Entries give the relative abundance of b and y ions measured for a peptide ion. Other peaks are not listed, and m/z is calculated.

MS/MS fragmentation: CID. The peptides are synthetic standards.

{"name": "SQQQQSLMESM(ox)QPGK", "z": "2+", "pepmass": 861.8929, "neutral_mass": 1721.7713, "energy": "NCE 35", "x": [301.187, 344.156, 429.246, 472.215, 576.281, 600.274, 663.313, 687.306, 690.318, 754.348, 792.356, 800.390, 818.377, 923.396, 931.430, 1036.480, 1060.473, 1123.512, 1147.505, 1251.571, 1294.540, 1379.629, 1422.599, 1507.688, 1519.652, 1576.673], "rel": [610, 80, 110, 140, 190, 250, 960, 100, 40, 670, 850, 270, 60, 1000, 260, 350, 400, 800, 100, 310, 150, 210, 830, 50, 20, 30], "ion": ["y3", "b3", "y4", "b4", "y5", "b5", "y6", "b6", "y12^2", "y13^2", "y7", "b7", "y14^2", "y8", "b8", "y9", "b9", "y10", "b10", "y11", "b11", "y12", "b12", "y13", "b13", "b14"]}

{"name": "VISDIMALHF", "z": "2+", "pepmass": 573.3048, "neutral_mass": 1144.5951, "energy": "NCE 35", "x": [166.086, 213.160, 300.192, 303.145, 415.219, 416.229, 467.229, 487.266, 490.765, 523.771, 528.303, 618.307, 659.343, 730.380, 731.391, 843.464, 846.418, 933.450, 980.523, 1046.534], "rel": [30, 190, 30, 130, 80, 80, 30, 200, 410, 30, 160, 300, 110, 60, 90, 110, 70, 1000, 150, 20], "ion": ["y1", "b2", "b3", "y2", "b4", "y3", "y8^2", "y4", "b9^2", "y9^2", "b5", "y5", "b6", "b7", "y6", "b8", "y7", "y8", "b9", "y9"]}

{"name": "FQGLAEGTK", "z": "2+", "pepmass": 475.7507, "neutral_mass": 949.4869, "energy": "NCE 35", "x": [248.160, 276.134, 305.182, 333.156, 402.217, 434.225, 446.240, 505.262, 618.346, 675.367, 803.426, 804.389], "rel": [10, 360, 30, 30, 50, 30, 30, 90, 40, 1000, 30, 20], "ion": ["y2", "b2", "y3", "b3", "y8^2", "y4", "b4", "y5", "y6", "y7", "y8", "b8"]}

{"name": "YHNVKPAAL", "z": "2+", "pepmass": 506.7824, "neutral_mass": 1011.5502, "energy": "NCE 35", "x": [203.139, 257.624, 274.176, 301.130, 370.198, 371.229, 405.716, 415.172, 425.251, 441.235, 499.324, 514.241, 598.392, 642.336, 712.435, 810.426, 881.463], "rel": [30, 10, 10, 950, 10, 160, 60, 160, 570, 280, 150, 110, 180, 40, 1000, 40, 30], "ion": ["y2", "b4^2", "y3", "b2", "b6^2", "y4", "b7^2", "b3", "y8^2", "b8^2", "y5", "b4", "y6", "b5", "y7", "b7", "b8"]}

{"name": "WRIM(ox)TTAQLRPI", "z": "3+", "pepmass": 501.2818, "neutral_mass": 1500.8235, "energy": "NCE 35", "x": [228.640, 229.155, 249.674, 302.157, 313.703, 343.188, 349.221, 352.681, 385.256, 399.745, 403.205, 438.723, 450.269, 456.272, 498.340, 523.787, 559.295, 580.329, 603.307, 626.398, 637.345, 658.379, 685.872, 697.436, 704.355, 798.483, 805.403, 876.440, 899.531, 1004.498], "rel": [12, 296, 25, 37, 148, 49, 198, 74, 679, 62, 346, 901, 74, 86, 12, 25, 457, 37, 86, 1000, 679, 49, 86, 407, 62, 37, 123, 123, 12, 25], "ion": ["b3^2", "y2", "y4^2", "b4^2", "y5^2", "b2", "y6^2", "b5^2", "y3", "y7^2", "b6^2", "b7^2", "y8^2", "b3", "y4", "y9^2", "b9^2", "y10^2", "b4", "y5", "b10^2", "y11^2", "b11^2", "y6", "b5", "y7", "b6", "b7", "y8", "b8"]}